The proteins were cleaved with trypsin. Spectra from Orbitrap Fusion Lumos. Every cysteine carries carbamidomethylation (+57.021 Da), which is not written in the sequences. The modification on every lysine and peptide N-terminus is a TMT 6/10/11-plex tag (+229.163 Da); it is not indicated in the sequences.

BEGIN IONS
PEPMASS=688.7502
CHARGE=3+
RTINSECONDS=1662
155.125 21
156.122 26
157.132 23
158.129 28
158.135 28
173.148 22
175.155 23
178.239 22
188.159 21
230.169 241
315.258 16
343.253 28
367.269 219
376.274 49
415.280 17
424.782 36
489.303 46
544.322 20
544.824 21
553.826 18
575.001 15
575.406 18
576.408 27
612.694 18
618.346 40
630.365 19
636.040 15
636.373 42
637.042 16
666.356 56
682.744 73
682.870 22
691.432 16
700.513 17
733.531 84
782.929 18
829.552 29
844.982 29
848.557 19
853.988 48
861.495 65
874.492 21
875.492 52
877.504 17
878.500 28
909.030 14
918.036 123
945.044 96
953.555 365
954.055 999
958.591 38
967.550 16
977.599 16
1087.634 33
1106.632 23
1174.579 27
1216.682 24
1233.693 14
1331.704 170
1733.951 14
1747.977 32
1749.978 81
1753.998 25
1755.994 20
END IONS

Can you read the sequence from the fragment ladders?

Neutral mass 2063.229 Da (precursor m/z 688.7502, 3+).

y series, C-terminal end first, starting from the mass of water plus a proton (19.018):
y1 376.274: +357.256 = K(+229.16)
y2 733.531: +357.257 = K(+229.16)
y3 848.557: +115.026 = D
y4 977.599: +129.042 = E
y5 1106.632: +129.033 = E
From the end of the y ladder to the whole peptide (MH+): 957.60 = a gap of unknown composition

b series (read from the N-terminus; start 1.007, a proton):
b1 343.253: +342.246 = L/I with the terminal +229.16
b2 700.513: +357.260 = K(+229.16)
b3 829.552: +129.039 = E
b4 958.591: +129.039 = E
b5 1087.634: +129.043 = E
b6 1216.682: +129.048 = E
b7 1331.704: +115.022 = D
What remains between the final b ion and the whole peptide (MH+, less water)? 714.52 = a mass that would fit K(+229.16) + K(+229.16)

The matching sequence is LKEEEEDKK, which has a calculated mass of 2063.229 Da. The steps do not tell L from I, so the letters chosen there are not shown by the ladders.

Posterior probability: 99%
Assigned peaks: whole tag at 230.169, a1 at 315.258, b1 at 343.253, y2 2+ at 367.269, y1 at 376.274, b3 2+ at 415.280, y3 2+ at 424.782, y4 2+ at 489.303, b5 2+ at 544.322, y5-H2O 2+ at 544.824, y5 2+ at 553.826, y6 2+ at 618.346, b7 2+ at 666.356, precursor-H2O 3+ at 682.744, y7 2+ at 682.870, b2 at 700.513, y2 at 733.531, b3 at 829.552, b8 2+ at 844.982, y3 at 848.557, y8 2+ at 861.495, b4 at 958.591, y4 at 977.599, b5 at 1087.634, y5 at 1106.632, b6 at 1216.682, b7 at 1331.704